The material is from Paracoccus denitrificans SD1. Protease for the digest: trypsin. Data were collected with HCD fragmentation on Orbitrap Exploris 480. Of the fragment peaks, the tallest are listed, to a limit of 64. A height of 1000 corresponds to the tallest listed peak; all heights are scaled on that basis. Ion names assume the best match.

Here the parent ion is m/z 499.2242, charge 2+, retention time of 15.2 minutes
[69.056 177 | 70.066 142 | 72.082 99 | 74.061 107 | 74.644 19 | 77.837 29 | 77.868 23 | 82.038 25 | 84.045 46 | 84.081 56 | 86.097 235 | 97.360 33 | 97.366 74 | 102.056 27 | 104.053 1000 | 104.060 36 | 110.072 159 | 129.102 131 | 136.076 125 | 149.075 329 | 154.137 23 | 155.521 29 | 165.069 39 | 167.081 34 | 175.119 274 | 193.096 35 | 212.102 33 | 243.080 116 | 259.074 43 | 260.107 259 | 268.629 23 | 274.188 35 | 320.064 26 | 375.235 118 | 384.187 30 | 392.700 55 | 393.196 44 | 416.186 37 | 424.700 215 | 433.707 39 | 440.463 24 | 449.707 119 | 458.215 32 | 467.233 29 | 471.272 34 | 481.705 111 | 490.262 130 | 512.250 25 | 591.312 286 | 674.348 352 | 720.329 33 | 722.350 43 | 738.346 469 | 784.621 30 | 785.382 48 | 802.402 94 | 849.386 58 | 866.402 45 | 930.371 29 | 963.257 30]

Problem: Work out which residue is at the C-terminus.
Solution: Residue: arginine (R).

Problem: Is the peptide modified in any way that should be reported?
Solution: Yes. To report: oxidation on M3.

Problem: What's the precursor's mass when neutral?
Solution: Neutral mass: 996.434 Da; formula: (m/z − 1.00728) × 2.

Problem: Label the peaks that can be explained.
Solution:
175.119	y(1)+ +R
274.188	y(2)+ +V
375.235	y(3)+ +T
490.262	y(4)+ +D
591.312	y(5)+ +T
738.346	y(6)+ +M(+15.99)
866.402	y(7)+ +Q
433.707	y(7)++
260.107	b(2)+ +MQ
674.348	y(6)-CH4SO+
720.329	y(6)-H2O+
802.402	y(7)-CH4SO+
849.386	y(7)-NH3+
424.700	y(7)-H2O++
243.080	b(2)-NH3+
72.082	immonium V
74.061	immonium T
84.045	immonium Q-NH3
104.053	immonium M

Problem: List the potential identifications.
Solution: MQM(+15.99)TDTVR (prob. 0.99)

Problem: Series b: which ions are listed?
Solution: b2.